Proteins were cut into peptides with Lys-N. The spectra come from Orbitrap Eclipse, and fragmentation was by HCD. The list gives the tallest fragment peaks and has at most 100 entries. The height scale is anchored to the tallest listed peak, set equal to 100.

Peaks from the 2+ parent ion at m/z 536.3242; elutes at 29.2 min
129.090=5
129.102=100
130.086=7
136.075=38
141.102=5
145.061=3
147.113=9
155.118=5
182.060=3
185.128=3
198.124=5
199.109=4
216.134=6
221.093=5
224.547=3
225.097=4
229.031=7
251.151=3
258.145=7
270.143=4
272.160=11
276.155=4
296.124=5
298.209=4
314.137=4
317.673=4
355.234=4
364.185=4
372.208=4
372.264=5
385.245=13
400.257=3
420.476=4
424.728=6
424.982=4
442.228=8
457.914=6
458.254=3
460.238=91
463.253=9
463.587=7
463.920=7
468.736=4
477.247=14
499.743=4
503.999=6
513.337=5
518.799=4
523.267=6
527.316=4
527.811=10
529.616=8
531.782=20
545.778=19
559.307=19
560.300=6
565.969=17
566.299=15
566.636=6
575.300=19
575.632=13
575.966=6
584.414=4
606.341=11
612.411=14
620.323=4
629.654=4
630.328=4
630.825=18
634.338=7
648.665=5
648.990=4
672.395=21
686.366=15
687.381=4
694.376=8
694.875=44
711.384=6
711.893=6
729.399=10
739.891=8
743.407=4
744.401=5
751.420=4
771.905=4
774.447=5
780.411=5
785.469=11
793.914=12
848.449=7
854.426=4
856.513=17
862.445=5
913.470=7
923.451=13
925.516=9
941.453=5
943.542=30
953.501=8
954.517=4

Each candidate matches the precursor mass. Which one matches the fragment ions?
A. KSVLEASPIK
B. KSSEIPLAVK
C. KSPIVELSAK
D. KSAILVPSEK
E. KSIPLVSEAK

Choose D, KSAILVPSEK. Matched b and y ions stand at 4 for A, 5 for B, 4 for C, 13 for D and 4 for E.

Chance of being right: 0.99
Peak labels:
y1-18: 129.102
y1-17: 130.086
y1: 147.113
b2-18: 198.124
b2-17: 199.109
b2: 216.134
y2-18: 258.145
b3-17: 270.143
SAI internal: 272.160
y2: 276.155
PSE-18 internal: 296.124
PSE internal: 314.137
b7^2: 355.234
SAIL internal: 385.245
b4: 400.257
y4-18: 442.228
y4: 460.238
b5: 513.337
precursor-18^2: 527.316
precursor-17^2: 527.811
y5: 559.307
a6: 584.414
b6: 612.411
y6: 672.395
y7: 785.469
y8: 856.513
y9: 943.542